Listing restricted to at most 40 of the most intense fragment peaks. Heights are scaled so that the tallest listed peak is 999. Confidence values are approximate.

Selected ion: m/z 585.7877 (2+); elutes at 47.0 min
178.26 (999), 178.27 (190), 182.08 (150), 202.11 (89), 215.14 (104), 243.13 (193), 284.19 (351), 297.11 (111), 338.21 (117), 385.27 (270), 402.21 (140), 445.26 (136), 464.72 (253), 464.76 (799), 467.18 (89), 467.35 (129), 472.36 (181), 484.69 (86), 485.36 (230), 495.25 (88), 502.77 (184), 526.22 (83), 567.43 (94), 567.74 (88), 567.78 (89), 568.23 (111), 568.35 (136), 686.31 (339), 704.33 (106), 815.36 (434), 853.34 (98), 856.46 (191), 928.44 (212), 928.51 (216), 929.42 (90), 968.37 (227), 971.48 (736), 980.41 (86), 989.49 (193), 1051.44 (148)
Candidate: EIIEKNFDY [confident, 99%]
Modifications: none
Chemical formula: C54H79N11O18
Precursor mass error: +0.3 ppm
Bonds covered: 5 of 8
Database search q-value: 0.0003
Source protein: Complex I assembly factor TMEM126B, mitochondrial (TMEM126B, Q8IUX1)
Location: 55-63
Organism: Homo sapiens
Neutral mass: 1169.561 Da
Residues whose order the peaks leave open: E1-I2, K5-F7
Fragment matches:
* 182.08 = y1
* 215.14 = a2
* 243.13 = b2
* 297.11 = y2
* 338.21 = b3-H2O
* 464.72 = y7++
* 495.25 = b8++
* 686.31 = y5
* 815.36 = y6
* 856.46 = b7-H2O
* 928.44 = y7
* 971.48 = b8-H2O
* 989.49 = b8
Further peaks fit a co-eluting peptide: ALDFEQEM[+15.9949]AT (2+), giving y4 467.18, b6 704.33, b8 980.41, b9 1051.44

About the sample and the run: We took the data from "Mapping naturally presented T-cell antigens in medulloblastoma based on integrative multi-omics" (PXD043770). Species of origin: Homo sapiens. The sample: material: brain tumor tissue; clinical group: medulloblastoma; extract: HLA class I immunoprecipitation (W6/32). The peptides were analyzed without enzymatic digestion. How were the spectra acquired? On Orbitrap Fusion Lumos, using CID.